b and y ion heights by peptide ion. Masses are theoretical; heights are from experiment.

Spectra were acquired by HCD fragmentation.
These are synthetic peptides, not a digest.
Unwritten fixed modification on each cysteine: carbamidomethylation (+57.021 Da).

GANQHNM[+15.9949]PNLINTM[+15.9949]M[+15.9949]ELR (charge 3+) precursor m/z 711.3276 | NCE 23
- 711.3331 (100.0) (b13++)
- 926.4070 (27.0) (y7+)
- 547.2458 (26.0) (b10++)
- 603.7878 (13.8) (b11++)
- 1039.4911 (7.8) (y8+)
- 490.7038 (6.8) (b9++)
- 769.3046 (5.5) (b7+)
- 812.3641 (5.3) (y6+)
- 1093.4844 (5.0) (b10+)
- 682.3391 (4.9) (y11++)
- 463.7072 (3.7) (y7++)
- 520.2492 (3.2) (y8++)
- 175.1190 (2.4) (y1+)
- 1206.5684 (2.4) (b11+)
- 660.8093 (2.3) (b12++)
- 980.4003 (2.2) (b9+)
- 288.2030 (1.4) (y2+)
- 564.2810 (0.8) (y4+)
- 979.4319 (0.8) (b17++)
- 1152.5752 (0.8) (y9+)
- 576.7912 (0.7) (y9++)
- 406.6857 (0.6) (y6++)
- 1002.4584 (0.6) (y16++)
- 784.8508 (0.5) (b14++)
- 622.2692 (0.5) (b6+)

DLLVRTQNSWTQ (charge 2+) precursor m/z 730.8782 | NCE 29
- 673.3647 (100.0) (y11++)
- 248.1241 (17.5) (y2+)
- 147.0764 (15.3) (y1+)
- 1213.6324 (10.2) (b10+)
- 1027.5531 (8.9) (b9+)
- 229.1183 (7.3) (b2+)
- 940.5211 (5.3) (b8+)
- 342.2024 (5.3) (b3+)
- 1314.6801 (4.8) (b11+)
- 826.4781 (3.7) (b7+)
- 597.3719 (3.5) (b5+)
- 1020.4857 (3.3) (y8+)
- 1119.5542 (2.8) (y9+)
- 657.8437 (2.5) (b11++)
- 434.2034 (2.0) (y3+)
- 514.2802 (1.4) (b9++)
- 698.4196 (1.2) (b6+)
- 441.2708 (1.1) (b4+)
- 1232.6382 (1.1) (y10+)
- 607.3198 (0.8) (b10++)
- 521.2354 (0.7) (y4+)
- 864.3846 (0.6) (y7+)
- 470.7642 (0.4) (b8++)
- 635.2784 (0.4) (y5+)

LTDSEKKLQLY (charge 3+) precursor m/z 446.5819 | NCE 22
- 612.8271 (100.0) (y10++)
- 562.3033 (34.6) (y9++)
- 182.0812 (10.4) (y1+)
- 215.1390 (6.7) (b2+)
- 578.8323 (6.4) (b10++)
- 504.7899 (5.2) (y8++)
- 522.2902 (5.0) (b9++)
- 295.1652 (2.7) (y2+)
- 664.4028 (1.0) (y5+)
- 1043.5731 (0.9) (b9+)
- 792.4978 (0.9) (y6+)
- 396.7525 (0.7) (y6++)
- 330.1660 (0.5) (b3+)
- 921.5404 (0.4) (y7+)
- 423.2238 (0.4) (y3+)
- 458.2609 (0.3) (b8++)

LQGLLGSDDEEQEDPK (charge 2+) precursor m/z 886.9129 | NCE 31
- 299.1714 (100.0) (b3+)
- 244.1656 (75.2) (y2+)
- 1248.4862 (70.9) (y11+)
- 242.1499 (55.4) (b2+)
- 1361.5703 (41.3) (y12+)
- 412.2554 (31.4) (b4+)
- 1531.6758 (23.7) (y14+)
- 1191.4647 (19.4) (y10+)
- 1104.4327 (12.7) (y9+)
- 874.3788 (12.6) (y7+)
- 989.4058 (11.9) (y8+)
- 616.2937 (10.2) (y5+)
- 899.4469 (10.1) (b9+)
- 488.2351 (9.8) (y4+)
- 745.3363 (7.7) (y6+)
- 147.1128 (2.8) (y1+)
- 830.3708 (2.5) (y15++)

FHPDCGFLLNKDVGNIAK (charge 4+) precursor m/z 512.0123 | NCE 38
- 285.1346 (100.0) (b2+)
- 147.1128 (57.9) (y1+)
- 714.2664 (53.5) (b6+)
- 716.3937 (47.1) (y7+)
- 218.1499 (43.5) (y2+)
- 502.2984 (41.1) (y5+)
- 601.3668 (35.3) (y6+)
- 844.4887 (26.9) (y8+)
- 479.7694 (26.5) (y9++)
- 861.3348 (19.1) (b7+)
- 958.5316 (17.9) (y9+)
- 422.7480 (15.5) (y8++)
- 592.8535 (14.0) (y11++)
- 536.3115 (13.6) (y10++)
- 445.2769 (6.5) (y4+)
- 331.2340 (6.2) (y3+)
- 497.2143 (5.9) (b4+)

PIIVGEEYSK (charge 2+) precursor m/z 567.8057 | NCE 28
- 924.4673 (100.0) (y8+)
- 211.1441 (90.6) (b2+)
- 811.3832 (61.2) (y7+)
- 712.3148 (46.0) (y6+)
- 324.2282 (44.1) (b3+)
- 1037.5514 (12.8) (y9+)
- 423.2966 (11.6) (b4+)
- 397.2082 (6.8) (y3+)
- 234.1448 (5.5) (y2+)
- 147.1128 (4.8) (y1+)
- 655.2933 (4.8) (y5+)
- 526.2507 (4.6) (y4+)
- 519.2793 (2.5) (y9++)
- 462.7373 (2.1) (y8++)
- 609.3607 (1.9) (b6+)
- 901.4666 (1.5) (b8+)
- 480.3181 (1.3) (b5+)
- 988.4986 (1.0) (b9+)

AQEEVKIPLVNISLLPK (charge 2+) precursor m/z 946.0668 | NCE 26
- 1093.6980 (100.0) (y10+)
- 798.4356 (87.5) (b7+)
- 244.1656 (52.4) (y2+)
- 557.2566 (28.1) (b5+)
- 1206.7820 (23.1) (y11+)
- 1334.8770 (16.5) (y12+)
- 458.1881 (15.9) (b4+)
- 1647.9680 (14.0) (b15+)
- 685.3515 (13.6) (b6+)
- 711.4036 (11.0) (b13++)
- 846.5189 (10.7) (y15++)
- 357.2496 (10.5) (y3+)
- 611.3455 (7.5) (b11++)
- 667.8876 (7.1) (b12++)
- 824.4876 (6.2) (b15++)
- 200.1030 (5.8) (b2+)
- 784.4927 (5.8) (y7+)
- 1107.6409 (5.2) (b10+)
- 781.9976 (5.0) (y14++)
- 1534.8839 (5.0) (b14+)
- 329.1456 (5.0) (b3+)
- 767.9456 (4.8) (b14++)
- 557.3657 (4.4) (y5+)
- 717.4763 (4.2) (y13++)
- 1433.9454 (3.5) (y13+)
- 147.1128 (2.7) (y1+)
- 470.3337 (1.8) (y4+)
- 883.5612 (1.2) (y8+)
- 895.4883 (1.2) (b8+)
- 1008.5724 (1.1) (b9+)
- 996.6452 (1.0) (y9+)
- 1421.7998 (1.0) (b13+)
- 670.4498 (1.0) (y6+)
- 1221.6837 (1.0) (b11+)
- 910.5482 (0.8) (y16++)
- 1692.0306 (0.7) (y15+)

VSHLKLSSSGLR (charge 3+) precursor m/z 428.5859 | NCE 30
- 606.3206 (100.0) (y6+)
- 719.4046 (79.6) (y7+)
- 432.2565 (79.1) (y4+)
- 519.2885 (73.8) (y5+)
- 592.8409 (57.4) (y11++)
- 175.1190 (55.9) (y1+)
- 847.4996 (54.8) (y8+)
- 549.3250 (47.3) (y10++)
- 960.5837 (37.8) (y9+)
- 345.2245 (33.3) (y3+)
- 324.1666 (26.1) (b3+)
- 480.7955 (26.0) (y9++)
- 187.1077 (20.2) (b2+)
- 424.2534 (18.8) (y8++)
- 437.2507 (17.0) (b4+)
- 383.2345 (4.3) (b7++)
- 288.2030 (3.3) (y2+)

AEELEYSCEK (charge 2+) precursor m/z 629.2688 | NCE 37
- 201.0870 (100.0) (b2+)
- 523.2181 (52.6) (y4+)
- 686.2814 (38.4) (y5+)
- 436.1860 (37.0) (y3+)
- 330.1296 (29.4) (b3+)
- 815.3240 (25.2) (y6+)
- 276.1554 (14.2) (y2+)
- 928.4081 (12.5) (y7+)
- 147.1128 (8.3) (y1+)
- 1057.4507 (7.3) (y8+)
- 443.2137 (2.0) (b4+)
- 343.6443 (0.4) (y5++)
- 572.2562 (0.4) (b5+)
- 1186.4933 (0.4) (y9+)
- 464.7077 (0.1) (y7++)

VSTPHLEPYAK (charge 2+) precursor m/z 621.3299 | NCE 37
- 478.2660 (100.0) (y4+)
- 147.1128 (82.4) (y1+)
- 429.2294 (77.8) (y7++)
- 477.7558 (62.6) (y8++)
- 720.3926 (50.3) (y6+)
- 954.5043 (43.8) (y8+)
- 218.1499 (39.8) (y2+)
- 857.4516 (35.1) (y7+)
- 187.1077 (19.0) (b2+)
- 764.3937 (18.6) (b7+)
- 381.2133 (11.3) (y3+)
- 1142.5841 (8.8) (y10+)
- 1024.5098 (8.3) (b9+)
- 522.2671 (6.9) (b5+)
- 431.2269 (6.3) (b8++)

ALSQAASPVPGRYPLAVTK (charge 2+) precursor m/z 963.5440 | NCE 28
- 1297.7627 (100.0) (y12+)
- 1101.6415 (78.6) (y10+)
- 248.1605 (54.8) (y2+)
- 1384.7947 (43.2) (y13+)
- 871.4834 (37.8) (y17++)
- 790.4332 (33.6) (b16++)
- 629.3253 (27.9) (b7+)
- 471.2562 (26.6) (b5+)
- 1455.8318 (25.5) (y14+)
- 825.4465 (24.9) (b9+)
- 347.2289 (24.7) (y3+)
- 542.2933 (20.1) (b6+)
- 839.9674 (19.3) (b17++)
- 418.2660 (18.6) (y4+)
- 628.4028 (18.2) (y6+)
- 692.9010 (16.4) (y13++)
- 763.9381 (14.9) (y15++)
- 1678.9275 (14.4) (b17+)
- 827.9674 (14.4) (y16++)
- 890.4912 (13.4) (b18++)
- 728.4196 (10.8) (y14++)
- 185.1284 (10.5) (b2+)
- 1579.8591 (10.5) (b16+)
- 147.1128 (10.3) (y1+)
- 754.9146 (10.0) (b15++)
- 1526.8689 (9.5) (y15+)
- 791.4662 (8.9) (y7+)
- 1135.6218 (8.1) (b12+)
- 400.2191 (8.0) (b4+)
- 1508.8220 (7.6) (b15+)
- 698.3726 (6.1) (b14++)
- 1200.7100 (5.2) (y11+)
- 649.3850 (5.1) (y12++)
- 272.1605 (5.0) (b3+)
- 928.0255 (4.1) (y18++)
- 551.3244 (2.8) (y10++)
- 1004.5887 (2.4) (y9+)
- 1779.9752 (1.8) (b18+)
- 726.3781 (1.8) (b8+)

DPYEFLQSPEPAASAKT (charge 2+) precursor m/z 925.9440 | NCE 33
- 645.3566 (100.0) (y7+)
- 505.1929 (90.4) (b4+)
- 652.2613 (73.2) (b5+)
- 871.4520 (68.1) (y9+)
- 958.4840 (58.4) (y10+)
- 376.1503 (56.6) (b3+)
- 213.0870 (40.8) (b2+)
- 765.3454 (40.7) (b6+)
- 1199.6266 (24.7) (y12+)
- 1346.6951 (24.2) (y13+)
- 248.1605 (22.0) (y2+)
- 1086.5426 (20.7) (y11+)
- 406.2296 (18.9) (y4+)
- 477.2667 (17.3) (y5+)
- 980.4360 (11.7) (b8+)
- 319.1976 (7.8) (y3+)
- 120.0655 (4.3) (y1+)

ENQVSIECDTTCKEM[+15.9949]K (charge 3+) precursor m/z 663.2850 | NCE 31
- 759.3177 (100.0) (y12++)
- 659.2596 (41.9) (y10++)
- 808.8519 (33.7) (y13++)
- 715.8016 (26.1) (y11++)
- 594.7383 (20.0) (y9++)
- 372.1514 (15.1) (b3+)
- 1188.4694 (13.7) (y9+)
- 913.4117 (11.9) (y7+)
- 1028.4387 (11.2) (y8+)
- 294.1482 (10.8) (y2+)
- 1317.5120 (10.0) (y10+)
- 711.3164 (8.9) (y5+)
- 812.3641 (8.8) (y6+)
- 244.0928 (7.6) (b2+)
- 872.8812 (7.0) (y14++)
- 147.1128 (5.5) (y1+)
- 551.2858 (5.1) (y4+)
- 423.1908 (4.9) (y3+)
- 457.2095 (3.8) (y7++)
- 471.2198 (3.7) (b4+)
- 514.7230 (1.5) (y8++)

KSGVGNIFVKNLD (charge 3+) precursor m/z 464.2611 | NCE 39
- 543.2885 (100.0) (b6+)
- 489.2667 (86.3) (y4+)
- 134.0448 (62.6) (y1+)
- 588.3246 (43.6) (y11++)
- 588.3351 (43.6) (y5+)
- 656.3726 (31.5) (b7+)
- 372.2242 (26.1) (b4+)
- 429.2456 (21.1) (b5+)
- 361.1718 (15.2) (y3+)
- 247.1288 (12.7) (y2+)
- 216.1343 (11.9) (b2+)
- 735.4036 (9.6) (y6+)
- 273.1557 (8.6) (b3+)
- 902.5094 (5.3) (b9+)